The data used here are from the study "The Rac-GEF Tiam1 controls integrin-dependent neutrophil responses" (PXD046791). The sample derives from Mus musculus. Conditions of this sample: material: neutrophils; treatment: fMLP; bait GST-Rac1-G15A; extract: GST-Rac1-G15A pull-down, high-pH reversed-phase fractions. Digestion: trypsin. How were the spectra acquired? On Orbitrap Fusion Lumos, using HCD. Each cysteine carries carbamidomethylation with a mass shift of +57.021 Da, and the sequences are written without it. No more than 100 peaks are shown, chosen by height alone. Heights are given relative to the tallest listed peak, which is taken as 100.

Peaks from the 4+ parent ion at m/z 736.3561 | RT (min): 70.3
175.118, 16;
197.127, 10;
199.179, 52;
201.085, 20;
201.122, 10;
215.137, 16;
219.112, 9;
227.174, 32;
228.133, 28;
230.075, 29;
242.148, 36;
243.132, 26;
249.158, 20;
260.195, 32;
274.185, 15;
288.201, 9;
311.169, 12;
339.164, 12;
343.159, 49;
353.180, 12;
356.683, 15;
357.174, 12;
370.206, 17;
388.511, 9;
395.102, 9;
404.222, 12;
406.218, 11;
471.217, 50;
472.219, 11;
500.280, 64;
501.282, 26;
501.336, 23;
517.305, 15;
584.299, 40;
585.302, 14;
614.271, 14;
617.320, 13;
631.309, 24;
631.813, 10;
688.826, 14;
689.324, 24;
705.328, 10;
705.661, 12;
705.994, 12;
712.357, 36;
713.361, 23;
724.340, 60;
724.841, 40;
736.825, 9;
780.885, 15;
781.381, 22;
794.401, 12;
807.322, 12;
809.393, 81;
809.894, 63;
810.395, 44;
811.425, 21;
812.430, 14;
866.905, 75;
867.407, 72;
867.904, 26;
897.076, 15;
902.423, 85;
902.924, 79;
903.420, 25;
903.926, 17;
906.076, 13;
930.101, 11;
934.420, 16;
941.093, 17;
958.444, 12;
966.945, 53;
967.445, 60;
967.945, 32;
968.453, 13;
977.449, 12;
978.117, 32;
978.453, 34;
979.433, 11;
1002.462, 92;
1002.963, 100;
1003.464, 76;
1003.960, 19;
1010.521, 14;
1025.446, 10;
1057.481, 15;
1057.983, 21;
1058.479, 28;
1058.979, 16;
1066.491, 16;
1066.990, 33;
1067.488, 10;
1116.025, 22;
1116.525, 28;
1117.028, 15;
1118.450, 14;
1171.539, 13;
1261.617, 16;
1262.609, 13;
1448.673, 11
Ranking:
  NDLQLQVQAEADGLADAEERCDQLIK - near certain
PTMs: only the fixed ones
Calculated mass: 2941.4087 Da
Share of listed intensity explained: 75%
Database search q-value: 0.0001
From protein: Myosin-4 (Myh4, Q5SX39)
Position in protein: 889-914
Organism: Mus musculus
Residues the ladder does not order: N1-D2, A17-D22, Q23-L24, I25-K26
Peaks accounted for: internal LI-CO (199.179), internal AE (201.085), internal LI (227.174), internal QV (228.133), b2 (230.075), internal LQ (242.148), y2 (260.195), b3 (343.159), internal DLQ (357.174), internal QLQ (370.206), b4 (471.217), b4 M+1 (472.219), y4 (501.336), b5 (584.299), b5 M+1 (585.302), y10²⁺ (631.309), y10²⁺ M+1 (631.813), y11²⁺ (688.826), b6 (712.357), b6 M+1 (713.361), y12²⁺ (724.340), y12²⁺ M+1 (724.841), y13²⁺ (780.885), y13²⁺ M+1 (781.381), b7-NH3 (794.401), y14²⁺ (809.393), y14²⁺ M+1 (809.894), y14²⁺ M+2 (810.395), b7 (811.425), b7 M+1 (812.430), y15²⁺ (866.905), y15²⁺ M+1 (867.407), y15²⁺ M+2 (867.904), y16²⁺ (902.423), y16²⁺ M+1 (902.924), y16²⁺ M+2 (903.420), y16²⁺ M+3 (903.926), y17²⁺ (966.945), y17²⁺ M+1 (967.445), y17²⁺ M+2 (967.945), y17²⁺ M+3 (968.453), y18²⁺ (1002.462), y18²⁺ M+1 (1002.963), y18²⁺ M+2 (1003.464), y18²⁺ M+3 (1003.960), b9 (1010.521), y19-H2O²⁺ (1057.481), y19-H2O²⁺ M+1 (1057.983), y19-H2O²⁺ M+2 (1058.479), y19-H2O²⁺ M+3 (1058.979), y19²⁺ (1066.491), y19²⁺ M+1 (1066.990), y19²⁺ M+2 (1067.488), y20²⁺ (1116.025), y20²⁺ M+1 (1116.525), y20²⁺ M+2 (1117.028), y21-NH3²⁺ (1171.539), y10 (1261.617)